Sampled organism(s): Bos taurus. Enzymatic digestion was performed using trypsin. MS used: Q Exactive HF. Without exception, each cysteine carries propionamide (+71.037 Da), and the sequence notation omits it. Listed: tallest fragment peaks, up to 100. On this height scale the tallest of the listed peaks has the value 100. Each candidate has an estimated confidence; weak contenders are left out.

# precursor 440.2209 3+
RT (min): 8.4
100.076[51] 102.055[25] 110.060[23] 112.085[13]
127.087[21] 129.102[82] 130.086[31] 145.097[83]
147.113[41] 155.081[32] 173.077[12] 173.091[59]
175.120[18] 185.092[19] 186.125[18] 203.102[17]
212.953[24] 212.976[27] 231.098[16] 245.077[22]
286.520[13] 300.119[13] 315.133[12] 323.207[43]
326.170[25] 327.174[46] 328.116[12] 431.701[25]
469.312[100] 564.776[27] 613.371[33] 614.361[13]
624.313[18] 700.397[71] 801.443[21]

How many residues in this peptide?
Length: 13 residues.

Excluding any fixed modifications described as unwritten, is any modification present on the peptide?
Modifications to report: none.

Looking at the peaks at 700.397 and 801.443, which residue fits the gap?
A gap of 101.046 fits threonine (T), residue mass 101.048.

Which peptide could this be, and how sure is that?
ATEDTTSGSPPKK
Probability: 99%
Close rivals: -

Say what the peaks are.
| m/z | ion |
|---|---|
| 469.31 | y4+ |
| 145.10 | a2+ |
| 129.10 | y1-H2O+ |
| 700.40 | y7+ |
| 173.09 | b2+ |
| 323.21 | internal PPK |
| 147.11 | y1+ |
| 613.37 | y6+ |
| 155.08 | b2-H2O+ |
| 130.09 | y1-NH3+ |
| 564.78 | y11-H2O++ |
| 102.06 | imm. E |
| 245.08 | internal ED |
| 801.44 | y8+ |
| 185.09 | internal SP |
| 624.31 | y12++ |
| 203.10 | internal TT |
| 231.10 | internal TE |

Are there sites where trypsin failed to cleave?
Cleavage did not occur after K12; the total is 1.

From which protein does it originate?
Apoptosis inhibitor 5 (API5, E1BEI0), residues 456 to 468.

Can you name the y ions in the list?
y1, y4, y6, y7, y8 and y12.

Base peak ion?
That's y4+ at m/z 469.312, in other words the last 4 residues (PPKK), charge 1+.